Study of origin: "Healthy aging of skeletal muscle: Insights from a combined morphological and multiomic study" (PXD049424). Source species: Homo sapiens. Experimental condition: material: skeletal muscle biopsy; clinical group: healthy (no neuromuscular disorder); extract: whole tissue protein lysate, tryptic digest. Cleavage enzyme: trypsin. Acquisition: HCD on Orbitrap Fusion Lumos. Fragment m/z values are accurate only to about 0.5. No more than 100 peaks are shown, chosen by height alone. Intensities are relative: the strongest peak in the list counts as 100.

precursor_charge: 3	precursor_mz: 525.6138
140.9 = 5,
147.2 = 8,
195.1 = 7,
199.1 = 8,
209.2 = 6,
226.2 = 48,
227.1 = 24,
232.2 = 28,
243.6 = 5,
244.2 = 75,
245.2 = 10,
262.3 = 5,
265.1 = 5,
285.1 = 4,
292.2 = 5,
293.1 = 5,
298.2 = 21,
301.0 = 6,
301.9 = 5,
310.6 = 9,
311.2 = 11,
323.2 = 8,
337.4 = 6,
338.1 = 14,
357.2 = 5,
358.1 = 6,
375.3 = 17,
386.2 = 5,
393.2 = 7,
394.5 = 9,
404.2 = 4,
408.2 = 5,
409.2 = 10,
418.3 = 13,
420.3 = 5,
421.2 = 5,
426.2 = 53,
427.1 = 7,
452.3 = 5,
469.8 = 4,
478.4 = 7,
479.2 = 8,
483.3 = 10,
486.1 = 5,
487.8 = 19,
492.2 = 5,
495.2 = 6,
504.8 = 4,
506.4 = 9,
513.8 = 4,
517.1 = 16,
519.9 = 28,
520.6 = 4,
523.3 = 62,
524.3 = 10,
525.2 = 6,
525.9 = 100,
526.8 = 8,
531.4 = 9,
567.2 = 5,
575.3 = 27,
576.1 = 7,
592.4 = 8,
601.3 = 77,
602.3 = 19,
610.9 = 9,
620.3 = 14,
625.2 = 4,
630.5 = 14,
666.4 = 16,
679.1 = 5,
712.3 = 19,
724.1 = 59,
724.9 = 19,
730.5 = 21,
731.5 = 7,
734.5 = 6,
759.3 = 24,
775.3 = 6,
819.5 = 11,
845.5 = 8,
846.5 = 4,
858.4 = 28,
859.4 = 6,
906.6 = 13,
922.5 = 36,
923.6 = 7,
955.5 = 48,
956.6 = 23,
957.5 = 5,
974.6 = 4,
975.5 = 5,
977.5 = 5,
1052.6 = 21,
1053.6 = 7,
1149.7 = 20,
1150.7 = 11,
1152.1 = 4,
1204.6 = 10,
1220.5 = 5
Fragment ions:
m/z 147.2: y1+ +K
m/z 244.2: y2+ +P
m/z 375.3: y3+ +M
m/z 601.3: y5+ +PE
m/z 730.5: y6+ +E
m/z 858.4: y7+ +K
m/z 955.5: y8+ +P
m/z 478.4: y8++
m/z 1052.6: y9+ +P
m/z 1149.7: y10+ +P
m/z 575.3: y10++
m/z 610.9: y11++ +A
m/z 724.1: y13++ +PE
m/z 483.3: y13+++
m/z 226.2: b2+ +KP
m/z 426.2: b4+ +EA
m/z 523.3: b5+ +P
m/z 262.3: b5++
m/z 620.3: b6+ +P
m/z 845.5: b8+ +PK
m/z 974.6: b9+ +E
m/z 487.8: b9++
m/z 712.3: y6-H2O+
m/z 209.2: b2-NH3+
m/z 408.2: b4-H2O+
m/z 409.2: b4-NH3+
m/z 666.4: b12++ or y12-H2O++
m/z 519.9: precursor-H2O+++
m/z 427.1: b4+ iso1
m/z 524.3: b5+ iso1
m/z 602.3: y5+ iso1
m/z 731.5: y6+ iso1
m/z 846.5: b8+ iso1
m/z 859.4: y7+ iso1
m/z 956.6: y8+ iso1
m/z 1150.7: y10+ iso1
Best candidate: KPEAPPPKEPEMPK
ID confidence: 99%
Modifications: none; Elemental formula: C71H115N17O21S; Theoretical neutral mass: 1573.8174 Da; Error: +1.4 ppm; Matched intensity: 56%; Bonds covered: 12 of 13; Protein's organism: Homo sapiens; Neutral mass: 1573.820 Da